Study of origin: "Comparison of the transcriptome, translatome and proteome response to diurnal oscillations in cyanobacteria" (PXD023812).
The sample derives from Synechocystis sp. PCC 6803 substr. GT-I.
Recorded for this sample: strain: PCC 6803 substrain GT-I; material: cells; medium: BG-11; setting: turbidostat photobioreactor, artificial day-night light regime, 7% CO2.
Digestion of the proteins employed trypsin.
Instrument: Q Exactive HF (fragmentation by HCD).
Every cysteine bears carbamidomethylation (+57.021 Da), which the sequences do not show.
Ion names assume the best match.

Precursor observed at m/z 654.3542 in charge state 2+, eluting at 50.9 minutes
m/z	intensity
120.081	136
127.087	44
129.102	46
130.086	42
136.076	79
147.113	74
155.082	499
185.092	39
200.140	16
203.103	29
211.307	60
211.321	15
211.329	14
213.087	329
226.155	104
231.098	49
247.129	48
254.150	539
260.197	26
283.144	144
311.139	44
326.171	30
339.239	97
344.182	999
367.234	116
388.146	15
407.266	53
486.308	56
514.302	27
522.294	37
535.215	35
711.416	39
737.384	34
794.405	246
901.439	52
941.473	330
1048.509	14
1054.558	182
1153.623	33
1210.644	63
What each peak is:
147.113: y1+ +K
260.197: y2+ +I
407.266: y3+ +F
522.294: y4+ +D
737.384: y6+ +SQ
794.405: y7+ +G
941.473: y8+ +F
1054.558: y9+ +L
1153.623: y10+ +V
1210.644: y11+ +G
155.082: b2+ +PG
254.150: b3+ +V
367.234: b4+ +L
514.302: b5+ +F
901.439: b9+
1048.509: b10+ +F
129.102: y1-H2O+
130.086: y1-NH3+
127.087: a2+
226.155: a3+
339.239: a4+
486.308: a5+
388.146: internal GSQD
120.081: imm. F
Possible sequences:
1. PGVLFGSQDFIK	99%
Mods: none
Molecular formula: C62H94N14O17
Matched intensity: 59%
Backbone bonds with an ion: 10 of 11
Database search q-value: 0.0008
Measured neutral mass: 1306.694 Da
Termini: one end was not made by the enzyme